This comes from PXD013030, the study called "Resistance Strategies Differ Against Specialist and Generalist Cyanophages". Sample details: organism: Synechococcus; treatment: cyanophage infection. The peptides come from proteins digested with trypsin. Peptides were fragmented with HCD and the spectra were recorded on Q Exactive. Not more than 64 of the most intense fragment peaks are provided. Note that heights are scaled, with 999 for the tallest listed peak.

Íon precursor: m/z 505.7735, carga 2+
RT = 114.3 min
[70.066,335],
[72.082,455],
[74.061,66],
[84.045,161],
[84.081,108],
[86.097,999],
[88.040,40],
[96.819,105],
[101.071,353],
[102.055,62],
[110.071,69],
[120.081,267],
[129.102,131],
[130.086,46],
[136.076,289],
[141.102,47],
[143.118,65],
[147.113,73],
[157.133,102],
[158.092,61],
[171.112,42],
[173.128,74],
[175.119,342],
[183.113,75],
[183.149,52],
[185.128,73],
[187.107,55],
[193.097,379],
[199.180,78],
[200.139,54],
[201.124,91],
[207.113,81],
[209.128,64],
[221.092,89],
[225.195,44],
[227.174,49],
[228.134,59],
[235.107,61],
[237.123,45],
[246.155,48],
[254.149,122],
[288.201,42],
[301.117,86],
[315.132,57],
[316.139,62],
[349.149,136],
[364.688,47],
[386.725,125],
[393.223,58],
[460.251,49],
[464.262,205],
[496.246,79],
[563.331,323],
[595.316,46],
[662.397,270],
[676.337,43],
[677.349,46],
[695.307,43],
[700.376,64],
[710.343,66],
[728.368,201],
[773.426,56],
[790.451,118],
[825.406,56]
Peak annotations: imm. V (72.082) | imm. Q-NH3 (84.045) | imm. Q (101.071) | imm. F (120.081) | imm. Y (136.076) | y1-NH3 (158.092) | y1 (175.119) | a2 (193.097) | b2 (221.092) | y2 (246.155) | b3 (349.149) | y3 (393.223) | y4 (464.262) | y5 (563.331) | y6 (662.397) | y7-NH3 (773.426) | y7 (790.451)
Proposed sequence: GYQVVAFAR (confidence 99%)
Modified residues: none
Calculated mass: 1009.5345 Da
Precursor mass error: -2.0 ppm
Matched intensity: 45%
Backbone bonds with an ion: 7 of 8
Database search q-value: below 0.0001